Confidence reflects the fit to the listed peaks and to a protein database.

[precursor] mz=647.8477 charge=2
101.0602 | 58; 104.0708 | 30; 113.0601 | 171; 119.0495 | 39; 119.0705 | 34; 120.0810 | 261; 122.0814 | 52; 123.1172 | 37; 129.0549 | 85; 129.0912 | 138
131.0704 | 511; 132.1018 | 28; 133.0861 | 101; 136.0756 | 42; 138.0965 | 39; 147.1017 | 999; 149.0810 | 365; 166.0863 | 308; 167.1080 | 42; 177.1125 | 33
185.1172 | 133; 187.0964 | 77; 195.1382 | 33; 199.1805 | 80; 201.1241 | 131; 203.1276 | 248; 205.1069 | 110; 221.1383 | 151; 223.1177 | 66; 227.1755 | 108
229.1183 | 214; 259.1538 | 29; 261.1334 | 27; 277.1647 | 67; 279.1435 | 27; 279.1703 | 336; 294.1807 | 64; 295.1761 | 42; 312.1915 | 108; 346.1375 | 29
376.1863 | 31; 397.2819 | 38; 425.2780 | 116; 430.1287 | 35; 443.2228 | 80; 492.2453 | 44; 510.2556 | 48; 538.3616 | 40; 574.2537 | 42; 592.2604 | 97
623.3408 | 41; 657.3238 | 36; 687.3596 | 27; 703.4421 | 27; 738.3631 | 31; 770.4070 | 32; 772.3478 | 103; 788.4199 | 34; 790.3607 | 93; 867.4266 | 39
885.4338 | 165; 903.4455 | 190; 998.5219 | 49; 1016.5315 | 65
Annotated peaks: 166.0863 y1 | 279.1703 y2 | 703.4421 y6 | 229.1183 b2 | 376.1863 b3 | 592.2604 b5 | 790.3607 b7 | 903.4455 b8 | 1016.5315 b9 | 574.2537 b5-H2O | 772.3478 b7-H2O | 885.4338 b8-H2O | 998.5219 b9-H2O | 201.1241 a2 | 294.1807 internal PTI-H2O | 312.1915 internal PTI | 425.2780 internal PTII | 538.3616 internal PTIIL | 120.0810 imm F
First choice: VEFSEPTIILF
Certainty: 0.99
Modified residues: none | Chemical formula: C63H95N11O18 | Precursor error: -3.7 ppm | Explained intensity: 35% | Backbone bonds with an ion: 7 of 10 | Taxon: Homo sapiens

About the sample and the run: Origin (species): Homo sapiens. Note that the peptides were measured with no protease digestion. Spectra were acquired by HCD fragmentation; the instrument was Q Exactive.